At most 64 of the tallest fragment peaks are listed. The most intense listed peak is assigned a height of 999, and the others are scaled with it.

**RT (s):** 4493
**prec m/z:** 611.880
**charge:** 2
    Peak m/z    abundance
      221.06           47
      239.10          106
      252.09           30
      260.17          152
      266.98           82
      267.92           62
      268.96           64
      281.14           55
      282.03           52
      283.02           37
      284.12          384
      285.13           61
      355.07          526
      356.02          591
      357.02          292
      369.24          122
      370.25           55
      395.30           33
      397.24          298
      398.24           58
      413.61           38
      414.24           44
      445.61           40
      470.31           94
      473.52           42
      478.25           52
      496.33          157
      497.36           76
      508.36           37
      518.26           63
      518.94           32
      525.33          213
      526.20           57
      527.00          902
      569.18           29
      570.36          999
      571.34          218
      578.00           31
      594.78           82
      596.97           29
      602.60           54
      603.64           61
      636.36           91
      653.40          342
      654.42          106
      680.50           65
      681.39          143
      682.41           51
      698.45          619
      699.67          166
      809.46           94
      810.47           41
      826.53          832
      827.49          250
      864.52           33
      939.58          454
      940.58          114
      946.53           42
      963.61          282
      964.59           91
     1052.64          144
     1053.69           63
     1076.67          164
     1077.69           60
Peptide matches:
- AVLLQQPNVLK	99%
Mods: none; Formula: C56H99N15O15; Theoretical neutral mass: 1221.7445 Da; Intensity explained: 71%; Bond coverage: 8 of 10; From protein: Phosphoenolpyruvate carboxykinase (ATP) (pckA, A0A7V9Z4I8); Protein positions: 11-21; Termini: one end was not made by the enzyme
Assignments:
* 260.17 = y2
* 284.12 = b3
* 369.24 = a4
* 397.24 = b4
* 398.24 = b4 13C
* 470.31 = y8(2+)
* 508.36 = b5-NH3
* 525.33 = b5
* 526.20 = b5 13C
* 527.00 = y9(2+)
* 570.36 = y5
* 571.34 = y5 13C
* 636.36 = b6-NH3
* 653.40 = b6
* 654.42 = b6 13C
* 681.39 = y6-NH3
* 682.41 = y6-NH3 13C
* 698.45 = y6
* 809.46 = y7-NH3
* 810.47 = y7-NH3 13C
* 826.53 = y7
* 827.49 = y7 13C
* 864.52 = b8
* 939.58 = y8
* 940.58 = y8 13C
* 946.53 = b9-NH3
* 963.61 = b9
* 964.59 = b9 13C
* 1052.64 = y9
* 1053.69 = y9 13C
* 1076.67 = b10
* 1077.69 = b10 13C

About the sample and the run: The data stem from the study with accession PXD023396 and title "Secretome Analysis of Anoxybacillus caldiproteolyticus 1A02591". Species of origin: Thermaerobacillus caldiproteolyticus. Sample conditions: strain: 1A02591; material: culture supernatant (secretome); medium: casein medium (0.3% casein, 0.2% yeast extract, artificial seawater, pH 7.5); time: 12 h growth at 55°C; extract: TCA/acetone precipitated proteins, trypsin digest; genome: JAEILW000000000. The digest was prepared with trypsin. Instrument and fragmentation method: LTQ Orbitrap Elite, CID. Low-resolution MS/MS; allow 0.5 m/z on fragment masses.